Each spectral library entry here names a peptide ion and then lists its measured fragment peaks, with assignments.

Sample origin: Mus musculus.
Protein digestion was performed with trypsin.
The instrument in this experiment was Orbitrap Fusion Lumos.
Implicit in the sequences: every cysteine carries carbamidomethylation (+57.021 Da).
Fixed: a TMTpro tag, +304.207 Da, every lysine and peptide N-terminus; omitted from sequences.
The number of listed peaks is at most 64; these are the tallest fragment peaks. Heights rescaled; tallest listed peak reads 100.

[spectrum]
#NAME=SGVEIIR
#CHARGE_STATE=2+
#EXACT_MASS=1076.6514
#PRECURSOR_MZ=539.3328
m/z|RA|Ion
922.537|100|
333.218|61|
175.119|47|y_1
921.534|47|
920.531|44|
677.378|35|b_4
451.319|25|
918.522|24|
188.167|24|
917.524|23|
110.071|22|
305.214|19|whole tag
230.170|18|
323.225|17|
173.148|15|
905.517|14|
401.287|14|y_3
508.341|14|
790.461|12|b_5
376.251|11|
548.336|10|b_3
271.175|10|y_2-NH3
230.077|9|
904.513|9|
950.533|9|
158.092|9|y_1-NH3
691.393|9|
136.075|8|
468.277|8|
900.499|8|
475.319|7|
848.494|7|
388.287|7|
903.511|6|
686.418|6|y_6
979.578|6|
442.273|6|
562.351|6|
418.297|5|
621.425|5|
120.081|5|
489.334|5|
392.246|5|b_1
902.510|5|
449.267|5|b_2
449.307|5|
831.491|5|
321.210|5|
288.203|4|y_2
830.471|4|
440.282|4|
589.405|4|
344.120|4|
520.341|4|a_3
232.176|4|
619.409|4|
387.270|4|
773.450|4|
159.091|3|
156.113|3|
116.070|3|
112.087|3|imm R-NH3
481.252|3|
286.139|3|
Match confidence: 0.90
Also possible: SGVELLR (0.05)